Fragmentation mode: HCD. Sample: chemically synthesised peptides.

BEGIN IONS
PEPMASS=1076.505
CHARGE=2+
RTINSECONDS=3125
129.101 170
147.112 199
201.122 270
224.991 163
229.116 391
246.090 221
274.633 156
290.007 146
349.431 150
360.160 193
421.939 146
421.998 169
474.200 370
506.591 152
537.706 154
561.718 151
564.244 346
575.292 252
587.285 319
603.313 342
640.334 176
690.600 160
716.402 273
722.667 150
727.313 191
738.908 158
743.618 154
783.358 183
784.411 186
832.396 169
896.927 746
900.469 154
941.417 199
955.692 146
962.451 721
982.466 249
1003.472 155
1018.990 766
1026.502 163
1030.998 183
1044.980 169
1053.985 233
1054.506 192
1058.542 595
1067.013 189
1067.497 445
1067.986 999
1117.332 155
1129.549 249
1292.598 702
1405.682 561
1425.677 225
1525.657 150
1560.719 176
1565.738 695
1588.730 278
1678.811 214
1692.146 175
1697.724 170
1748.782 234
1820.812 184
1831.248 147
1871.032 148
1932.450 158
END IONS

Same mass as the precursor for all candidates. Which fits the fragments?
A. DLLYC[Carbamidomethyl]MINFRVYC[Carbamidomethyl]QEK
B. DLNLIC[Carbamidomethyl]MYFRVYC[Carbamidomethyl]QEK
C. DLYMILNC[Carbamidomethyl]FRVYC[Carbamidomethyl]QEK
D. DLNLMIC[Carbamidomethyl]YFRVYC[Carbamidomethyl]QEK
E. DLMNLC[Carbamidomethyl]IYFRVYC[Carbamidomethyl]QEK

E.

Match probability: 99%
Interpreted peaks: 147.112 = y1, 564.244 = y4, 727.313 = y5, 982.466 = y7, 1129.549 = y8, 1292.598 = y9, 1405.682 = y10, 1565.738 = y11, 783.358 = y11^2, 1678.811 = y12, 896.927 = y13^2, 962.451 = y14^2, 1018.990 = y15^2, 229.116 = b2, 360.160 = b3, 474.200 = b4, 587.285 = b5, 1425.677 = b11, 1748.782 = b13, 1003.472 = b15^2, 129.101 = y1-18, 201.122 = a2, 1067.497 = parent-18^2, 1067.986 = parent-17^2, 246.090 = internal MN